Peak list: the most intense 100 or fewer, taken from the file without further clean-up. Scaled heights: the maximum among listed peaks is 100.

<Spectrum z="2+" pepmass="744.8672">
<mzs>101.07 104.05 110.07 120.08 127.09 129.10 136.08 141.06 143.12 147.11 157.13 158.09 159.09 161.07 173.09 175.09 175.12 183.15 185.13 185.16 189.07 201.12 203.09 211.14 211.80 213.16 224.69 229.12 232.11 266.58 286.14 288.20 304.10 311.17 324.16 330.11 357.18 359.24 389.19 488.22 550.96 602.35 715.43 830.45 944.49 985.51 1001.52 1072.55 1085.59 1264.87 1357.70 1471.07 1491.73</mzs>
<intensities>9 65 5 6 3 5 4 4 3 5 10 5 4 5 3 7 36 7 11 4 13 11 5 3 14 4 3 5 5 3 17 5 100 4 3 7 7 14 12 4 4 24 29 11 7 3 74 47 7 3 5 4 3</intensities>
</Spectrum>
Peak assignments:
y1+ +R 175.12
y2+ +I 288.20
y3+ +A 359.24
y5+ +GW 602.35
y6+ +I 715.43
y7+ +D 830.45
y8+ +N 944.49
y9+ +G 1001.52
y10+ +A 1072.55
y13+ +GDL 1357.70
b2+ +MG 189.07
b3+ +D 304.10
b5+ +LA 488.22
y1-NH3+ 158.09
a2+ 161.07
internal LA-CO 157.13
internal LA 185.13
internal DL-CO 201.12
internal DL 229.12
internal GDL 286.14
internal GDLA 357.18
M immonium 104.05
W immonium 159.09
ID: MGDLAGNDIGWAIR
How sure: confident
Runners-up: none
PTMs: none; Elemental formula: C64H101N19O20S; Error: +0.5 ppm; Intensity explained: 77%; From protein: 3-hydroxyacyl-CoA dehydrogenase (H16_A1526, Q0KBG3); Neutral mass: 1487.720 Da

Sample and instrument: The sample was prepared from Cupriavidus necator H16. Experimental condition: strain: Re2058/pCB113 (derived from H16); material: promoter pull-down eluate from crude protein extract; medium: mineral salts medium with canola oil and urea; treatment: promoter DNA pull-down. Proteins were cut into peptides with trypsin. MS used: Q Exactive HF. Fragment peaks have been charge-reduced to 1+ wherever their charge could be determined.